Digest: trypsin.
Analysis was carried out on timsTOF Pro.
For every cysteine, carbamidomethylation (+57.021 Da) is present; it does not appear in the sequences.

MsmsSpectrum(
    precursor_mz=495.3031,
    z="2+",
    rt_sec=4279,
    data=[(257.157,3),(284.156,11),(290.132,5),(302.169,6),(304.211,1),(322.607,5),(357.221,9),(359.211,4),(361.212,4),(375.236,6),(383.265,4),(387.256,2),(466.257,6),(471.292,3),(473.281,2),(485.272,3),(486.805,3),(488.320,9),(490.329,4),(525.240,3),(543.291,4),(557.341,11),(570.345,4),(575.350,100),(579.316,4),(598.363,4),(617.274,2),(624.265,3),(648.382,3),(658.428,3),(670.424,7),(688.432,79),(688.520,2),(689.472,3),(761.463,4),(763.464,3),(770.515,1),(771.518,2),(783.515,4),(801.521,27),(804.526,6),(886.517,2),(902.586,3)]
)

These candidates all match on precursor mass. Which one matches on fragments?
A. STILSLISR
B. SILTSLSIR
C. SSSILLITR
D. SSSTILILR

A, i.e. STILSLISR. The number of matched b and y ions is 6 for A, 3 for B, 0 for C and 0 for D.

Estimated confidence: 0.99
Fragment assignments:
375.236: y(3)
488.320: y(4)
575.350: y(5)
688.432: y(6)
801.521: y(7)
302.169: b(3)
357.221: y(3)-H2O
471.292: y(4)-NH3
557.341: y(5)-H2O
670.424: y(6)-H2O
783.515: y(7)-H2O
284.156: b(3)-H2O